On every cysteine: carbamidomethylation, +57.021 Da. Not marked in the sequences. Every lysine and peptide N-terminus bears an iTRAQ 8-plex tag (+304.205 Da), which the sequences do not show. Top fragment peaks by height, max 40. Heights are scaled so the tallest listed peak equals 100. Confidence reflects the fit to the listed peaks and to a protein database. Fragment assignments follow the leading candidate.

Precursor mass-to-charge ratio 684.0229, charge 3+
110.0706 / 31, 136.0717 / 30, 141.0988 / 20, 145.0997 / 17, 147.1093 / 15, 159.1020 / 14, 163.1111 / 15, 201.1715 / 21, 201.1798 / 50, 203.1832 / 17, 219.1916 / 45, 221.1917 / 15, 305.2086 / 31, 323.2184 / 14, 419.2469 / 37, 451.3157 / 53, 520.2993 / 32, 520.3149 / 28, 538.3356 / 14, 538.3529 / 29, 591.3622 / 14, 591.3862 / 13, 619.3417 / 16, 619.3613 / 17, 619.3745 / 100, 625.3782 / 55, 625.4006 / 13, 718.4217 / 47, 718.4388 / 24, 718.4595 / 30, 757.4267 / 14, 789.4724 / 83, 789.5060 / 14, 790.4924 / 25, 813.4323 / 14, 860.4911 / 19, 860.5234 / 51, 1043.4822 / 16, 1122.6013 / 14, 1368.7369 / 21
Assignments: [(305.2086, "tag ion"), (419.2469, "b1"), (451.3157, "y1"), (520.2993, "b2"), (538.3529, "y2"), (591.3862, "a3"), (619.3745, "b3"), (625.3782, "y3"), (718.4388, "b4"), (789.4724, "b5"), (813.4323, "y5"), (860.5234, "b6"), (1043.4822, "y7"), (1122.6013, "b8")]
Best candidate: NTVVAAFDN[Deamidated]GMSSK (high); or NTVVAAFDNGMSSK picked at isotope +1 (very low)
PTMs: deamidation on N9
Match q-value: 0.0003
Protein: protein disulfide-isomerase (Ahy_A07g037335, A0A444Y916)
Residues: 371-384
Neutral mass: 2049.047 Da

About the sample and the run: The sample comes from Arachis hypogaea. Experimental condition: run type: fraction series; material: shell; extract: high-pH reversed-phase peptide fraction; itraq channels: mixed treatment conditions. The protein sample was treated with trypsin for digestion. Acquisition instrument: TripleTOF 5600.